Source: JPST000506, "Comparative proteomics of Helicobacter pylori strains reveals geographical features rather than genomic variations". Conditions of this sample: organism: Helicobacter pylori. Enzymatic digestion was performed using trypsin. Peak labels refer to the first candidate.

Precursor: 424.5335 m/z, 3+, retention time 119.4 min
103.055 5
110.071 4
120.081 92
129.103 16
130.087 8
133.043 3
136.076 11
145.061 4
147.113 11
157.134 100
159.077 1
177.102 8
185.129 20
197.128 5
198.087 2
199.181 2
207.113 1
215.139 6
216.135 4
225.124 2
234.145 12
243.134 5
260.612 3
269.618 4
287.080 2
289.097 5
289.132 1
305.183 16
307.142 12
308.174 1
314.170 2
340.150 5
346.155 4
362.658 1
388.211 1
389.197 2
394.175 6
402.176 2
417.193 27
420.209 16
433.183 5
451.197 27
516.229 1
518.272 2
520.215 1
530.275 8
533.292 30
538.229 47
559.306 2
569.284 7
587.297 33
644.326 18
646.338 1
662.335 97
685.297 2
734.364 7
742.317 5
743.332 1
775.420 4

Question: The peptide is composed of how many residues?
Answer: Length: 12 residues.

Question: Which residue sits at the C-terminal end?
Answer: The residue is lysine (K).

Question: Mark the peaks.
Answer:
  147.113 y1 +K
  307.142 y2 +C[Carbamidomethyl]
  394.175 y3 +S
  451.197 y4 +G
  538.229 y5 +S
  269.618 y5²⁺
  685.297 y6 +F
  742.317 y7 +G
  346.155 b3 +KGC[Carbamidomethyl]
  417.193 b4 +A
  530.275 b5 +L
  587.297 b6 +G
  734.364 b7 +F
  129.103 y1-H2O
  130.087 y1-NH3
  289.132 y2-H2O
  433.183 y4-H2O
  520.215 y5-H2O
  260.612 y5-H2O²⁺
  362.658 y7-H2O²⁺
  569.284 b6-H2O
  389.197 a4
  145.061 SG internal
  157.134 AL-CO internal
  185.129 AL internal
  289.097 GC[Carbamidomethyl]A internal
  120.081 immonium F
  133.043 immonium C(cam)

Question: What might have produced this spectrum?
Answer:
- KGC[Carbamidomethyl]ALGFSGSC[Carbamidomethyl]K, probability 0.99

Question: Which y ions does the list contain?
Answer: y1, y2, y3, y4, y5, y6 and y7.

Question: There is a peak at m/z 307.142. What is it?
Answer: The ion at m/z 307.142 is y2, corresponding to the last 2 residues (CK), charge 1+.

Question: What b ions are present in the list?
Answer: b3, b4, b5, b6 and b7.